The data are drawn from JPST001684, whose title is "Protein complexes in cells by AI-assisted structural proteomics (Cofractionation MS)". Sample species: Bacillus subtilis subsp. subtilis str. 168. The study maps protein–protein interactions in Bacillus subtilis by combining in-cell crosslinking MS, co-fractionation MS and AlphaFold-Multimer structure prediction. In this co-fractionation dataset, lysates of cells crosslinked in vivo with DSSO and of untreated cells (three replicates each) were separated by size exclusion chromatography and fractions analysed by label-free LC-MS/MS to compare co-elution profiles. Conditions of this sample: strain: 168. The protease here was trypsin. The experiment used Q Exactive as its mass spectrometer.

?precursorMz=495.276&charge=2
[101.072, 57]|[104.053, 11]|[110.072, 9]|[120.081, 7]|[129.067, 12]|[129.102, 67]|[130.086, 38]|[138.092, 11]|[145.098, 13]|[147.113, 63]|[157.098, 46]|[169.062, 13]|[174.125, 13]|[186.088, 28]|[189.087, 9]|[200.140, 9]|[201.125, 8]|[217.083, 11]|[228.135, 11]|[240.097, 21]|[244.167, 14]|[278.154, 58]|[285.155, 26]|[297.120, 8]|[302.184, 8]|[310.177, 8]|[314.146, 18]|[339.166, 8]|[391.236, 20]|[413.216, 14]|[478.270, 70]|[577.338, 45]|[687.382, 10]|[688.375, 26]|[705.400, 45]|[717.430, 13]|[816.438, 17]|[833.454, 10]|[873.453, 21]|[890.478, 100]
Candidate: VGQQVSLMK
Confidence: 0.99
PTMs: none
Formula: C42H76N12O13S
Calculated mass: 988.5376 Da
Explained intensity: 80%
Backbone bonds with an ion: 8 of 8
From protein: Large ribosomal subunit assembly factor BipA (bipA, O07631)
Protein's organism: Bacillus subtilis
Order not shown by the fragments: none
Fragment assignments:
[101.072, 57] (immonium Q)|[104.053, 11] (immonium M)|[110.072, 9] (?)|[120.081, 7] (?)|[129.067, 12] (?)|[129.102, 67] (a2)|[130.086, 38] (y1-NH3)|[138.092, 11] (?)|[145.098, 13] (?)|[147.113, 63] (y1)|[157.098, 46] (b2)|[169.062, 13] (?)|[174.125, 13] (?)|[186.088, 28] (int. GQ)|[189.087, 9] (?)|[200.140, 9] (int. QV-CO)|[201.125, 8] (int. SL)|[217.083, 11] (?)|[228.135, 11] (int. QV)|[240.097, 21] (?)|[244.167, 14] (?)|[278.154, 58] (y2)|[285.155, 26] (b3)|[297.120, 8] (?)|[302.184, 8] (?)|[310.177, 8] (?)|[314.146, 18] (int. GQQ)|[339.166, 8] (?)|[391.236, 20] (y3)|[413.216, 14] (b4)|[478.270, 70] (y4)|[577.338, 45] (y5)|[687.382, 10] (y6-H2O)|[688.375, 26] (y6-NH3)|[705.400, 45] (y6)|[717.430, 13] (?)|[816.438, 17] (?)|[833.454, 10] (y7)|[873.453, 21] (y8-NH3)|[890.478, 100] (y8)